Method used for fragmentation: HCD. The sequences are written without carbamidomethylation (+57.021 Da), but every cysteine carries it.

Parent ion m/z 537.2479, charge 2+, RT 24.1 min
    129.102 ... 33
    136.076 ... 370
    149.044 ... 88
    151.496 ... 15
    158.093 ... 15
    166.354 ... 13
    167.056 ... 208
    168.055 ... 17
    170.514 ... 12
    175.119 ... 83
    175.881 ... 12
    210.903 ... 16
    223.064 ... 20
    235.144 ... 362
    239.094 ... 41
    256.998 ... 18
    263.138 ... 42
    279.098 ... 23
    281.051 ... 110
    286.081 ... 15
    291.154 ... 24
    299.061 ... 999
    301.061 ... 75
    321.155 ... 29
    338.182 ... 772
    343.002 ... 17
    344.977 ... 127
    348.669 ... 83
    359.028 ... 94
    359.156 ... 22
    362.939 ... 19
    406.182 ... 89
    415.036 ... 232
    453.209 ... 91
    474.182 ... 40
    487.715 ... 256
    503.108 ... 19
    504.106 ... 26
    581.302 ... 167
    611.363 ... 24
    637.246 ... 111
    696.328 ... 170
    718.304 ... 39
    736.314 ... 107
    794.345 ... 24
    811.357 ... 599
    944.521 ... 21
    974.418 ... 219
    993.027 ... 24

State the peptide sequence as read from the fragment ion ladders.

From precursor m/z 537.2479 and charge 2+, the neutral mass comes to 1072.481 Da.

y ladder, read from the C-terminal end, beginning with water plus a proton (19.018):
y1 175.119: +156.101 = R
y2 338.182: +163.063 = Y
y3 453.209: +115.027 = D
y4 581.302: +128.093 = K
y5 696.328: +115.026 = D
y6 811.357: +115.029 = D
y7 974.418: +163.061 = Y
Intact peptide (MH+) less the final y ion: 99.07 = V

b series, reading in from the N-terminus, initial value a proton (1.007):
b2 263.138: +262.131 = a gap (could be V + Y, in either order)
b 736.314: +473.176 = residues not identified by this step
Last b -> MH+ - H2O (whole peptide): 319.16 = a gap (could be R + Y, in either order)

Matched to VYDDKDYR, 1072.483 Da calc.

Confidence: confident, 99%
Peaks accounted for: Imm-Y (136.076) | y1-NH3 (158.093) | y1 (175.119) | a2 (235.144) | b2 (263.138) | internal-YD (279.098) | y4++ (291.154) | y2-NH3 (321.155) | y2 (338.182) | y5++ (348.669) | internal-DDK (359.156) | y6++ (406.182) | y3 (453.209) | internal-DDKD (474.182) | y7++ (487.715) | y4 (581.302) | y5 (696.328) | b6-H2O (718.304) | b6 (736.314) | y6 (811.357) | y7 (974.418)